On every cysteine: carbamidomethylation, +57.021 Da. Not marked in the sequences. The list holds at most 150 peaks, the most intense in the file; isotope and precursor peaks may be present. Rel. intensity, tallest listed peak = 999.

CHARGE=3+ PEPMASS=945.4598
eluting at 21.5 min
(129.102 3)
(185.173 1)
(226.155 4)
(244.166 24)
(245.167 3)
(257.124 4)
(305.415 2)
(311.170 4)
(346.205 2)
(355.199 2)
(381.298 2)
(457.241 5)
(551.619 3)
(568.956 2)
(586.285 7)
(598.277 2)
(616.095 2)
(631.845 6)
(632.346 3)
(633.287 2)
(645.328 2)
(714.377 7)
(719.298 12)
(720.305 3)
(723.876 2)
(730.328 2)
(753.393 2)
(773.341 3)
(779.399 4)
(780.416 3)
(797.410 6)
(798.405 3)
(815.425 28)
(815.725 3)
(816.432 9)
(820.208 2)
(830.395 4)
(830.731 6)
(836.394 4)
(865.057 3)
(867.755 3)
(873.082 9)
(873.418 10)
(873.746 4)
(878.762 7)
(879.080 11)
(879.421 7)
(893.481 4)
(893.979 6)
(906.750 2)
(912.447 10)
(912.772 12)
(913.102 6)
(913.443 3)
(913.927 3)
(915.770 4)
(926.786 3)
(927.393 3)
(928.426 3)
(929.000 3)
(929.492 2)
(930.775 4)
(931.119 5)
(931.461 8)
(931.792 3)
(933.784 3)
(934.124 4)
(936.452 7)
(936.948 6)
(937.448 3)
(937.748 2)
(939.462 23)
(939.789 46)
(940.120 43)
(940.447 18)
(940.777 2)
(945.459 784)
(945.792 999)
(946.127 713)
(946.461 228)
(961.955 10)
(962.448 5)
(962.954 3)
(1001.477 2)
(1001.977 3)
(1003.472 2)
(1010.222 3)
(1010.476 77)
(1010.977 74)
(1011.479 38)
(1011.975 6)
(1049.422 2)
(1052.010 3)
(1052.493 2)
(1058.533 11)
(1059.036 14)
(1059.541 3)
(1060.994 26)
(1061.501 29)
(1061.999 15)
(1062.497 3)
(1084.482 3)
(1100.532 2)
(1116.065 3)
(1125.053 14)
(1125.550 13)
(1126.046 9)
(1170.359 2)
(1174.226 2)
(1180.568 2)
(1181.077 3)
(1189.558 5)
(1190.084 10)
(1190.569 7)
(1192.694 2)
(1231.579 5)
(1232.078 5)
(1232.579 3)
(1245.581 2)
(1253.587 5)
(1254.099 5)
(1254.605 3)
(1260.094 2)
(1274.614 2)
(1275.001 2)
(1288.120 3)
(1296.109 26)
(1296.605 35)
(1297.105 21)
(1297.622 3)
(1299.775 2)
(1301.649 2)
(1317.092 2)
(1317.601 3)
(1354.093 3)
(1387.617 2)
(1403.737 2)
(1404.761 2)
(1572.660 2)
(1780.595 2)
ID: VTQQEKTPPPRPSPLEAGSDGCEEPK, probability 99%
Chemical formula: C119H192N34O44S; Calculated monoisotopic mass: 2833.3552 Da; Error: +0.8 ppm; Matched intensity: 93%; Cleavages seen: 13 of 25; Measured neutral mass: 2833.358 Da; Stretches of unproven order: V1-Q3, P9-R11, P12-S13, P14-E16, G18-D20, G21-E23, P25-K26
Matched peaks: y2 (244.166), y6 (719.298), y10 (1049.422), y15 (1572.660), y18++ (961.955), y19++ (1010.476), y20++ (1060.994), y21++ (1125.053), y22++ (1189.558), y23++ (1253.587), b4 (457.241), b5 (586.285), b6 (714.377), b7 (815.425), b11++ (631.845), b13++ (723.876), b16++ (893.481), b17++ (929.000), b20++ (1058.533), b23++ (1231.579), b24++ (1296.109), y1-H2O (129.102), y2-H2O (226.155), y3-H2O (355.199), y19-H2O++ (1001.477), y19-NH3++ (1001.977), y20-H2O++ (1052.010), y20-NH3++ (1052.493), y22-H2O++ (1180.568), b3-H2O (311.170), b7-H2O (797.410), precursor-H2O+++ (939.462), precursor-NH3+++ (939.789), precursor+++ (945.459), int(QQ) (257.124), int(PPPRPS) (632.346), y2 iso1 (245.167), y6 iso1 (720.305), b7 iso1 (816.432), b16++ iso1 (893.979), precursor-NH3+++ iso1 (940.120), precursor-NH3+++ iso2 (940.447), precursor-NH3+++ iso3 (940.777), precursor+++ iso1 (945.792), precursor+++ iso2 (946.127), precursor+++ iso3 (946.461), y18++ iso1 (962.448), y18++ iso2 (962.954), y19++ iso1 (1010.977), y19++ iso2 (1011.479), y19++ iso3 (1011.975), b20++ iso1 (1059.036), b20++ iso2 (1059.541), y20++ iso1 (1061.501), y20++ iso2 (1061.999), y20++ iso3 (1062.497), y21++ iso1 (1125.550), y21++ iso2 (1126.046), y22-H2O++ iso1 (1181.077), b23++ iso1 (1232.078), b23++ iso2 (1232.579), y23++ iso1 (1254.099), y23++ iso2 (1254.605), b24++ iso1 (1296.605), b24++ iso2 (1297.105)

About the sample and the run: Sample conditions: run type: standard. How were the ions fragmented? By HCD. Material: synthetic peptides.